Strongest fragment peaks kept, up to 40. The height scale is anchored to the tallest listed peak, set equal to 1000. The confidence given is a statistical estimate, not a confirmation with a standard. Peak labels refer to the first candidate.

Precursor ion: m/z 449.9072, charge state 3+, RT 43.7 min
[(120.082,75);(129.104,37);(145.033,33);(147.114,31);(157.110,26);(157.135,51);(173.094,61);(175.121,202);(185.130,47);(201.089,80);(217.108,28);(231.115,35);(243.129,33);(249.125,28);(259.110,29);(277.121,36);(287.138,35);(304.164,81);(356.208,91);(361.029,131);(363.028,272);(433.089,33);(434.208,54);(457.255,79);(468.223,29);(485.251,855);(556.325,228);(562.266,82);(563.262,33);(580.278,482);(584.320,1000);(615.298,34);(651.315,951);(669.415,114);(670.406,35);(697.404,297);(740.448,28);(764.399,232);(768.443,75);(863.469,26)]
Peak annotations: 175.121 is y1, 304.164 is y2, 580.278 is y4, 651.315 is y5, 764.399 is y6, 863.469 is y7, 356.208 is b3, 485.251 is b4, 243.129 is b4++, 584.320 is b5, 697.404 is b6, 768.443 is b7, 157.110 is y1-H2O, 287.138 is y2-NH3, 434.208 is y3-NH3, 562.266 is y4-H2O, 468.223 is b4-NH3, 457.255 is a4, 556.325 is a5, 669.415 is a6, 740.448 is a7, 157.135 is internal LA-CO, 173.094 is internal AE-CO, 185.130 is internal LA, 201.089 is internal AE, 249.125 is internal EF-CO, 259.110 is internal EF-H2O, 277.121 is internal EF, 120.082 is imm F
Candidates:
#1 RQAEVLAEFER [0.99]
Modified residues: none
Molecular formula: C58H94N18O19
Calculated mass: 1346.6943 Da
Mass error: +4.1 ppm
Matched intensity: 89%
Organism: Homo sapiens
Order taken from the database: R1-A3, E8-F9

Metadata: The specimen is from Homo sapiens. Fragmentation was done with HCD.